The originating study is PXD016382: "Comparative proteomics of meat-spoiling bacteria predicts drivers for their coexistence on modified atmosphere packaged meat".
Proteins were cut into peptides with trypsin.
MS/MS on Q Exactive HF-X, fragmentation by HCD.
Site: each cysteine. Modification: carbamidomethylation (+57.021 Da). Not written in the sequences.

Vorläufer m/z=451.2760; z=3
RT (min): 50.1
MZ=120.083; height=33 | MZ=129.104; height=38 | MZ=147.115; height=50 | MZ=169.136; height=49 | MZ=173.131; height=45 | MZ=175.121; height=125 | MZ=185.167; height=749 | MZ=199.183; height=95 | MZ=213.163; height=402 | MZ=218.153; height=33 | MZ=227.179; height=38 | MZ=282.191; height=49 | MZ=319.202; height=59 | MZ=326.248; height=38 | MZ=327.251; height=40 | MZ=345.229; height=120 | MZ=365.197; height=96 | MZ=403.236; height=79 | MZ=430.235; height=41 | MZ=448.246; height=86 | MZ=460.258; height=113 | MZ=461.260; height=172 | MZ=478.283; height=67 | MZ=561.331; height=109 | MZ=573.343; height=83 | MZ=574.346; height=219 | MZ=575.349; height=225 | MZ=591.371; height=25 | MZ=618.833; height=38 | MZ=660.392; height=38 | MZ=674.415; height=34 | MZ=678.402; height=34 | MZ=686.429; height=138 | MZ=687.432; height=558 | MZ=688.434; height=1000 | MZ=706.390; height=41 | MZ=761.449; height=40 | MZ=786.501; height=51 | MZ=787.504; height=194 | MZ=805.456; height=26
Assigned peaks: y1 +K (147.115), y2 +A (218.153), y3 +T (319.202), y4 +E (448.246), y5 +I (561.331), y6 +L (674.415), y7 +S (761.449), b3 +INH (365.197), b4 +L (478.283), b5 +I (591.371), b6 +S (678.402), y1-H2O (129.104), y4-H2O (430.235), b4-NH3 (461.260), b5-NH3 (574.346), b6-H2O (660.392)
ID: INHLISLIETAK (confidence 99%)
Modified residues: none
Calculated mass: 1350.7871 Da
Error: +14.1 ppm
Explained intensity: 21%
Source protein: 2,3-bisphosphoglycerate-independent phosphoglycerate mutase (gpmI, A0A2R7ZYQ7)
Location: 126-137
Organism: Carnobacterium divergens